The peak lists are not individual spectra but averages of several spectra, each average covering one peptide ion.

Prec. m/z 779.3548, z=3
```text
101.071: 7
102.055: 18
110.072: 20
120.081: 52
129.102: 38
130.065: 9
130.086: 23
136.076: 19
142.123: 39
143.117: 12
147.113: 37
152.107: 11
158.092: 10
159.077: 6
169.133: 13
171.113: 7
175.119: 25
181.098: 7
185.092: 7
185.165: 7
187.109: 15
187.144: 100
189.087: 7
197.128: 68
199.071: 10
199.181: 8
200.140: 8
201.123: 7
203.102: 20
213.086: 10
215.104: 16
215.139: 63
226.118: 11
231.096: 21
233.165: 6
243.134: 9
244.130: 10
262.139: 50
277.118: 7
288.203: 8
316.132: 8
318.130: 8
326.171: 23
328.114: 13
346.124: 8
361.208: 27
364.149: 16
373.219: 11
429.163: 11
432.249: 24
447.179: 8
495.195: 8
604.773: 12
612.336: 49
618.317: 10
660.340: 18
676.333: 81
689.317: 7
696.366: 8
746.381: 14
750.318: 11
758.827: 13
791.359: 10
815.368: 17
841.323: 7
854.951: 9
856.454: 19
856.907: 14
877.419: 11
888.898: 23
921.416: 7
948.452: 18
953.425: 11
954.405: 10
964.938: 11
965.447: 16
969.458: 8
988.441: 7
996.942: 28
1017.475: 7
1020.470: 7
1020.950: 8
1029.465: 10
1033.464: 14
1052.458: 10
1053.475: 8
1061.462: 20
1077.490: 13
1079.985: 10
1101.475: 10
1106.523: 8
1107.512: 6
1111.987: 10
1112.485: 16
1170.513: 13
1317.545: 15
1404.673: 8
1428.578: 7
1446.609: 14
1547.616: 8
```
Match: ITESEFLW[Dioxidation]QHNQDPM[Oxidation]AVDK
Est. probability: 95%
Modifications: dioxidation on W8 and oxidation on M15 | Molecular formula: C101H150N26O36S | Calculated monoisotopic mass: 2335.0427 Da | Share of listed intensity explained: 70% | Protein match: Transaldolase B (talB, P0A870) | Protein positions: 276-294 | Organism: Escherichia coli
Matched peaks: y1+ (147.113) | y2+ (262.139) | y3+ (361.208) | y4+ (432.249) | y6+ (676.333) | y7+ (791.359) | y9+ (1033.464) | y10+ (1170.513) | y12++ (758.827) | y13++ (815.368) | y14++ (888.898) | y15++ (953.425) | y16++ (996.942) | y17++ (1061.462) | y18++ (1111.987) | b2+ (215.139) | y1-H2O+ (129.102) | y1-NH3+ (130.086) | y2-H2O+ (244.130) | y6-CH4SO+ (612.336) | y9-CH4SO+ (969.458) | y10-CH4SO+ (1106.523) | y12-NH3++ (750.318) | y14-CH4SO++ (856.907) | y15-CH4SO++ (921.416) | y16-CH4SO++ (964.938) | y17-CH4SO++ (1029.465) | y17-H2O++ (1052.458) | y18-CH4SO++ (1079.985) | b2-H2O+ (197.128) | b3-H2O+ (326.171) | b6-H2O+ (689.317) | b8-H2O+ (1020.470) | a2+ (187.144) | internal AV-CO (143.117) | internal AV (171.113) | internal DP-CO (185.092) | internal VD-CO (187.109) | internal TE-CO (203.102) | internal DP (213.086) | internal VD (215.104) | internal TE (231.096) | internal EF (277.118) | internal PM[Oxidation]A (316.132) | internal TES (318.130) | internal ESE-H2O (328.114) | internal ESE (346.124) | internal SEF (364.149) | internal HNQD (495.195) | imm. Q (101.071) | imm. E (102.055) | imm. H (110.072) | imm. F (120.081) | y16-CH4SO++ isotope (965.447) | y10-CH4SO+ isotope (1107.512) | y18++ isotope (1112.485)

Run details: Derived from Escherichia coli. Fragmentation technique: HCD.